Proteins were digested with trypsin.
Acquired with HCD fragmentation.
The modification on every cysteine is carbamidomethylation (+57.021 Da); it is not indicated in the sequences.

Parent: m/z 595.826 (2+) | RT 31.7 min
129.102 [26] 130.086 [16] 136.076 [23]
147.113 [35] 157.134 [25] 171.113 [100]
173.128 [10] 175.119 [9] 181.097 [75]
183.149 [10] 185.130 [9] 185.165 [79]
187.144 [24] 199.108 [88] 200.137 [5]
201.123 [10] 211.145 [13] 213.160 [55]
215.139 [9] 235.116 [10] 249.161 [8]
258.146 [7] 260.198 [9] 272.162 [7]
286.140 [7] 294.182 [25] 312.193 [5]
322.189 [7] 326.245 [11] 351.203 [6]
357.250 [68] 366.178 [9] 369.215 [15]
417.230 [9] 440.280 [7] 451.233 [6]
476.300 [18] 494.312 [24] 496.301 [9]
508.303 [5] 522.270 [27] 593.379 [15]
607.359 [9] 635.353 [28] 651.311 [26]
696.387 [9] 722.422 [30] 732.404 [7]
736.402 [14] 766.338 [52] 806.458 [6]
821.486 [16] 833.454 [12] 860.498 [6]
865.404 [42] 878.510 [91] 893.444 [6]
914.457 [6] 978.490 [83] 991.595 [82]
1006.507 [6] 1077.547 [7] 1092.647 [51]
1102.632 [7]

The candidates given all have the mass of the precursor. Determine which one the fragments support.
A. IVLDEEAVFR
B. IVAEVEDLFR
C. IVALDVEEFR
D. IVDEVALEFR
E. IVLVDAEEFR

Option E. Counting the matched b and y ions gives 7 for A, 5 for B, 6 for C, 7 for D and 9 for E.

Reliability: high, 98%
Assignments: 175.12 (y1) | 185.17 (a2) | 213.16 (b2) | 286.14 (int(VDA)) | 322.19 (y2) | 326.25 (b3) | 451.23 (y3) | 651.31 (y5) | 766.34 (y6) | 865.40 (y7) | 978.49 (y8)